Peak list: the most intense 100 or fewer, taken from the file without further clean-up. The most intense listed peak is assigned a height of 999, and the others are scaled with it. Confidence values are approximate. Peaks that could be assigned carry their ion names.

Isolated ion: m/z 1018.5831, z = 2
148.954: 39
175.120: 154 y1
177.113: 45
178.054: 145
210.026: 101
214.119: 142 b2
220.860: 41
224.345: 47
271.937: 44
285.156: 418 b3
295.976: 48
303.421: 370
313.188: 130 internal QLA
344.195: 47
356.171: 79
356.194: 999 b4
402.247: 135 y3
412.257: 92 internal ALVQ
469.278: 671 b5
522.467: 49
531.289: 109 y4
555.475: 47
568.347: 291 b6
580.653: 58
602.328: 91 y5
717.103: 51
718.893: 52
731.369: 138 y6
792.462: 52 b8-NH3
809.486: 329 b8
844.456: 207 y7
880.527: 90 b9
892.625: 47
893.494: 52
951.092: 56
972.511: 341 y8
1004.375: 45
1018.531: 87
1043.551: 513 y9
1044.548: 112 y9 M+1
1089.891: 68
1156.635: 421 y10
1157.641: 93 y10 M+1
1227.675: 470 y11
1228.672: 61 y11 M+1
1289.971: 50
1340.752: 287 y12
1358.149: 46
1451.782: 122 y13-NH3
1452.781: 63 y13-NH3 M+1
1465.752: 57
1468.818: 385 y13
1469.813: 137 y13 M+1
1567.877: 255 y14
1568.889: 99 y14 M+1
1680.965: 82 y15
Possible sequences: {"(carb)-LGAALVQLALAQLEAEQVR": "85%"}
Modified residues: carbamylation on the N-terminus
Calculated monoisotopic mass: 2035.1426 Da
Matched intensity: 81%
Bonds covered: 16 of 18
Source protein: Uncharacterized protein (NITINOP_1606, A0A0S4KRE2)
Position in protein: 201-219
Stretches of unproven order: L1-G2, Q17-V18

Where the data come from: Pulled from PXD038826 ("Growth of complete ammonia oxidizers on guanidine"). Sample: Candidatus Nitrospira inopinata. Cleaved with trypsin. Acquired on Q Exactive HF with HCD.